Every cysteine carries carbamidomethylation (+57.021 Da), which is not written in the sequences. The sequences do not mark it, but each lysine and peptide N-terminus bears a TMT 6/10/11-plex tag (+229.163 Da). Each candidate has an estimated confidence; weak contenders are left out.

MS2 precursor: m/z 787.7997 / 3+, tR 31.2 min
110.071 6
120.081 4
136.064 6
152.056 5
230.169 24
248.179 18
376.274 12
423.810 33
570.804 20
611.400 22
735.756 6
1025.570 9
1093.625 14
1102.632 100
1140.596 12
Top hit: GKEHDDIFDKLK 90%
Chemical formula: C96[13C]16H181N21[15N]4O29 | Calculated monoisotopic mass: 2360.3875 Da | Mass error: -4.3 ppm | Share of listed intensity explained: 49% | Protein: Dynamin-like GTPase OPA1, mitochondrial (OPA1, O60313) | Species: Homo sapiens | Observed mass: 2360.377 Da | Stretches of unproven order: G1-D5, I7-D9, K10-L11
Fragment matches:
m/z 110.071: imm H
m/z 120.081: imm F
m/z 230.169: cleaved tag
m/z 376.274: y1+
m/z 423.810: y3++
m/z 570.804: b6++
m/z 611.400: y6++
m/z 1025.570: b5+
m/z 1140.596: b6+

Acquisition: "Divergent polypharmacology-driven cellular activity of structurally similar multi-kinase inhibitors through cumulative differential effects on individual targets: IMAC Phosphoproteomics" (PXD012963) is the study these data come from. Source species: Homo sapiens. Sample details: strain: NCI-H1155; material: cells; health: lung cancer cell line; dose: 1 µM; time: 3 h; extract: IMAC phosphopeptide enrichment; tmt channels: DMSO vehicle, foretinib, cabozantinib (duplicates each). The enzyme used for digestion was trypsin. Analysis was carried out on Q Exactive.